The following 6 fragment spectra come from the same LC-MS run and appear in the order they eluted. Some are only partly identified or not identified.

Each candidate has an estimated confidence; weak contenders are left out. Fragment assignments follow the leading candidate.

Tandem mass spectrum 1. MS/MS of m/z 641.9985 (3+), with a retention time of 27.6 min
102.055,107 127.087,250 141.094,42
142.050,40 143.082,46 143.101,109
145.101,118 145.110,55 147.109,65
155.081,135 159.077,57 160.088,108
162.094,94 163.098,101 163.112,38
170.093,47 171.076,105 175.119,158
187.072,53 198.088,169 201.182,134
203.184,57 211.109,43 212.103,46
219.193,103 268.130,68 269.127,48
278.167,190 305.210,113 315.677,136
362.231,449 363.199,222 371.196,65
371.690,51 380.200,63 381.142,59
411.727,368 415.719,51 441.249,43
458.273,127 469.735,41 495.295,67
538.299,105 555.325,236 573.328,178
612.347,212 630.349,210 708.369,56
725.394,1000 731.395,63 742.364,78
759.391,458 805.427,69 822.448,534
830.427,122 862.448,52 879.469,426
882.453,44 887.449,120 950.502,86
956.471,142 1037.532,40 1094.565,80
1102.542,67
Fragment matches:
ion	m/z
imm. E	102.055
int(GP-28)	127.087
int(P[Oxidation]G-28)	143.082
int(GP)	155.081
int(SA)	159.077
int(P[Oxidation]G)	171.076
y1	175.119
int(GE)	187.072
int(PP[Oxidation])	211.109
int(PN)	212.103
int(GPP[Oxidation])	268.130
y5(2+)	278.167
intact tag	305.210
b1	362.231
y7(2+)	363.199
y8(2+)	411.727
y4-17	441.249
y4	458.273
y5-17	538.299
y5	555.325
b3	573.328
y6	612.347
b4	630.349
y7-17	708.369
y7	725.394
a5	731.395
b5-17	742.364
b5	759.391
y8-17	805.427
y8	822.448
b6	830.427
y9-17	862.448
y9	879.469
b7	887.449
y10	950.502
b8-18	956.471
y11	1037.532
y12	1094.565
b10	1102.542
Sequence: [iTRAQ8plex]-GPNGEAGSAGPP[Oxidation]GPP[Oxidation]GLR (prob. 75%) / something else (prob. 25%)

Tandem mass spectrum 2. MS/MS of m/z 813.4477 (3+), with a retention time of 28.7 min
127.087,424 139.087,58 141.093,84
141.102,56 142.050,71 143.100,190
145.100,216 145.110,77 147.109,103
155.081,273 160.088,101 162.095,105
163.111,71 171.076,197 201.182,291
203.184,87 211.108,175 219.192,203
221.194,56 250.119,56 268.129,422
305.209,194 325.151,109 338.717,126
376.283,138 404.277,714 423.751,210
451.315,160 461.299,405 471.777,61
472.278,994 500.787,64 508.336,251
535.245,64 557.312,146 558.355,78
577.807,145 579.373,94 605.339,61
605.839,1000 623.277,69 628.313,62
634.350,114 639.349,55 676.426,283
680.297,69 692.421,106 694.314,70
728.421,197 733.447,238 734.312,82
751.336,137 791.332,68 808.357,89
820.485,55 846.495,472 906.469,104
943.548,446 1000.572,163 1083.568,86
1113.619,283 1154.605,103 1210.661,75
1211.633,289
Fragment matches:
ion	m/z
int(GP-28)	127.087
int(GP)	155.081
int(P[Oxidation]G)	171.076
int(PP[Oxidation])	211.108
int(GPP[Oxidation])	268.129
intact tag	305.209
int(GPP[Oxidation]G)	325.151
y4(2+)	338.717
y6(2+)	423.751
y1	451.315
y7(2+)	472.278
y8(2+)	500.787
y2	508.336
int(PP[Oxidation]GPP[Oxidation]G)	535.245
y9(2+)	557.312
y3	579.373
y10(2+)	605.839
y11(2+)	634.350
y4	676.426
y5	733.447
y6	846.495
y7	943.548
y8	1000.572
y9	1113.619
y10	1210.661
Sequence: [iTRAQ8plex]-TGPP[Oxidation]GPSGISGPP[Oxidation]GPP[Oxidation]GPAGK[iTRAQ8plex] (prob. 35%) / something else (prob. 65%)

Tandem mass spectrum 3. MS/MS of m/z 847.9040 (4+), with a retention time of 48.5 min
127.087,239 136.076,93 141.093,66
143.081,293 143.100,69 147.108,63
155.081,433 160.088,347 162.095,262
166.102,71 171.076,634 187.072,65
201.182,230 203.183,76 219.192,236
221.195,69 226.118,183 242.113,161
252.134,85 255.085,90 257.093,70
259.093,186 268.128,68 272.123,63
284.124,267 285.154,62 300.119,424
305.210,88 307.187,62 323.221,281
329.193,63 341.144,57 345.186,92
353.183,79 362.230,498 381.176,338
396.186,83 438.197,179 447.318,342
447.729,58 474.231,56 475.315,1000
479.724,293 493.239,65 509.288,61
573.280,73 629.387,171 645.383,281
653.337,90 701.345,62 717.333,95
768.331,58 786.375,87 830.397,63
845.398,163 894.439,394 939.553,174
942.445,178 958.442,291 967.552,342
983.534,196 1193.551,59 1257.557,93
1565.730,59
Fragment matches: no assignments
Sequence: no reliable match

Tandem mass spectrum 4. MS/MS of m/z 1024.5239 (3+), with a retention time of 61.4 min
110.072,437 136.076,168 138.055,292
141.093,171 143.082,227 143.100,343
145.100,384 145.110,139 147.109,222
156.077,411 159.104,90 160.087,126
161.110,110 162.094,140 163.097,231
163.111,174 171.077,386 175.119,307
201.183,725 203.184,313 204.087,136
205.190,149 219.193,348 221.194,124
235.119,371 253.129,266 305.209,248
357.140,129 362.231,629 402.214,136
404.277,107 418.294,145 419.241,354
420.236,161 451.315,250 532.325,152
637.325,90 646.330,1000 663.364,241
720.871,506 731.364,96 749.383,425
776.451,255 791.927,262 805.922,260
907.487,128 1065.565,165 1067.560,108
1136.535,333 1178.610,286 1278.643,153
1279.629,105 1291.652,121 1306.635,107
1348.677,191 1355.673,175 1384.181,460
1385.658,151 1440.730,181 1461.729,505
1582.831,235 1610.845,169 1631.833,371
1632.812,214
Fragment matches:
ion	m/z
int(P[Oxidation]G-28)	143.082
int(P[Oxidation]G)	171.077
y1	175.119
int(P[Oxidation]GAD)	357.140
b1	362.231
y3-17	402.214
y3	419.241
y4	532.325
y11-18(2+)	637.325
y11(2+)	646.330
y5	663.364
b12(2+)	720.871
y13(2+)	731.364
b13(2+)	749.383
y6	776.451
b14(2+)	805.922
y7	907.487
y9	1065.565
y10	1178.610
y11	1291.652
y12	1348.677
y26(2+)	1355.673
b12	1440.730
y13	1461.729
b14	1610.845
y15	1631.833
Sequence: [iTRAQ8plex]-GP[Oxidation]P[Oxidation]GRP[Oxidation]GLP[Oxidation]GADGLP[Oxidation]GP[Oxidation]P[Oxidation]GTMLMLPFR (prob. 40%) / something else (prob. 60%)

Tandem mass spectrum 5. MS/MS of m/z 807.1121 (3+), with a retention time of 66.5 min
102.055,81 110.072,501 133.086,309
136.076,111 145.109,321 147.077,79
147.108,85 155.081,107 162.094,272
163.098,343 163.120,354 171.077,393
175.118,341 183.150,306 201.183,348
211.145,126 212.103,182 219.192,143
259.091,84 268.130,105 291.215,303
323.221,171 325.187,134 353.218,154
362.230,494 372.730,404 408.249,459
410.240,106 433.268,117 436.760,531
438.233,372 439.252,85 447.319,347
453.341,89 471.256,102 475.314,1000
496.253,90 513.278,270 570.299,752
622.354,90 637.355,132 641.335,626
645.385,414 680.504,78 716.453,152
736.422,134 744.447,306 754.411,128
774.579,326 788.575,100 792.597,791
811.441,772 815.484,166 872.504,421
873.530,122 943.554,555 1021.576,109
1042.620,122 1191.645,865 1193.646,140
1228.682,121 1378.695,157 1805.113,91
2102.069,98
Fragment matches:
ion	m/z
imm. E	102.055
int(GP)	155.081
int(P[Oxidation]G)	171.077
y1	175.118
int(PL-28)	183.150
int(PL)	211.145
int(P[Oxidation]GP)	268.130
int(GPLG)	325.187
b1	362.230
int(P[Oxidation]GPLG)	438.233
a2	447.319
b2	475.314
y5-17	496.253
y5	513.278
y6	570.299
y7	641.335
b4	645.385
b5	744.447
y8	754.411
y9	811.441
b6	815.484
b7	872.504
b8	943.554
y11	1021.576
b9	1042.620
y13	1191.645
b11	1228.682
Sequence: [iTRAQ8plex]-GLP[Oxidation]GVAGAVGEP[Oxidation]GPLGIAGPP[Oxidation]GAR (prob. 70%) / something else (prob. 30%)

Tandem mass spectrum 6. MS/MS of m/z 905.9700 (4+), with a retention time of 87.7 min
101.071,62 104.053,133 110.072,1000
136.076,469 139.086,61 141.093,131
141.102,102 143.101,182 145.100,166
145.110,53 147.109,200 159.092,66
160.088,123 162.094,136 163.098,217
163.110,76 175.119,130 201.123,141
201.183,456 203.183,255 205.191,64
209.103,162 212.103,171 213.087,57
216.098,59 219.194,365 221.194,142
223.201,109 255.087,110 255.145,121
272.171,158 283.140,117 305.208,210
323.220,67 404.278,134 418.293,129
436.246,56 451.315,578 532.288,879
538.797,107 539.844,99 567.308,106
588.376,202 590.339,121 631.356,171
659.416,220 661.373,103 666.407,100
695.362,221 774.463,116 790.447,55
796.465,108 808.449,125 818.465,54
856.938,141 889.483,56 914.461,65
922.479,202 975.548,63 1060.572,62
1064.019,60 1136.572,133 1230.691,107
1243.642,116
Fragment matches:
ion	m/z
imm. M	104.053
imm. H	110.072
int(PNA)	283.140
intact tag	305.208
b1	404.278
y1	451.315
y2	588.376
b3	590.339
y3	659.416
b4	661.373
b5	774.463
y4	796.465
b14(2+)	856.938
y14(2+)	889.483
b8	1060.572
b10	1230.691
Sequence: [iTRAQ8plex]-VADALTNAVAH[Oxidation]VDDMPNALSALSDLHAHK[iTRAQ8plex] (prob. 15%) / [iTRAQ8plex]-VADALTNAVAHVDDM[Oxidation]PNALSALSDLHAHK[iTRAQ8plex] (prob. 15%) / [iTRAQ8plex]-VADALTNAVAHVDDMP[Oxidation]NALSALSDLHAHK[iTRAQ8plex] (prob. 10%) / something else (prob. 60%)
The peaks do not settle the modification site.

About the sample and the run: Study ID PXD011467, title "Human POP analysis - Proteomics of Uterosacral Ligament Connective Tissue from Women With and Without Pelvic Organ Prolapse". Source species: Homo sapiens. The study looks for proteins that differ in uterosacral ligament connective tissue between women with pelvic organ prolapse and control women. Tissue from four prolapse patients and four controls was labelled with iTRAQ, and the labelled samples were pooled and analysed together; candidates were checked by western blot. The digest was prepared with trypsin. The measurements were made on Q Exactive.